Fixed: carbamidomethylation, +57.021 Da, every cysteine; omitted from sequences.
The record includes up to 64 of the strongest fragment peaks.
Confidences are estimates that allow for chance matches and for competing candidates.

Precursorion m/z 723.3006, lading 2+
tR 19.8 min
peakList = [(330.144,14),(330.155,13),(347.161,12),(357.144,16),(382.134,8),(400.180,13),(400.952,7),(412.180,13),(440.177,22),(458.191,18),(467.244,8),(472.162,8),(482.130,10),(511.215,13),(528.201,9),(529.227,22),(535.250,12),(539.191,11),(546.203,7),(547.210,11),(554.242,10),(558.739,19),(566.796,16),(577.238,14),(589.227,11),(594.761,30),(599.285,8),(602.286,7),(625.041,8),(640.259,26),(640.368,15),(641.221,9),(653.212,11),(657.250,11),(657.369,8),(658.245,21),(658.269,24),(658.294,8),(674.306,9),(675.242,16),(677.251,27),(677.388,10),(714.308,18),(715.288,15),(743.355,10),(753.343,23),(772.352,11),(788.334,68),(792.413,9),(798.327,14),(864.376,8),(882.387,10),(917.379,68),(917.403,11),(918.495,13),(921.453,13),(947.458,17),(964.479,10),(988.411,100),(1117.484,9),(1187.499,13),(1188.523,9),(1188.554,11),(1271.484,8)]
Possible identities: {"EEAQAEIEQY[Phospho]R": "99%"}
Formula: C57H89N16O26P; Intensity explained: 47%; Species: Homo sapiens; Order not shown by the fragments: Q9-Y10
Identified fragments: 400.180 [internal-EAQA], 440.177 [b4-H2O], 458.191 [b4], 511.215 [b5-H2O], 529.227 [b5], 546.203 [y3], 558.739 [y8++], 640.259 [b6-H2O], 658.269 [b6], 674.306 [p-H3PO4++], 675.242 [y4], 753.343 [b7-H2O], 788.334 [y5], 882.387 [b8-H2O], 917.379 [y6], 988.411 [y7], 1187.499 [y9], 1271.484 [b10]

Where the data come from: Species: Homo sapiens. Recorded for this sample: strain: HEK293T; material: cell lysate; extract: TiO2 phosphopeptide enrichment. Enzyme: trypsin.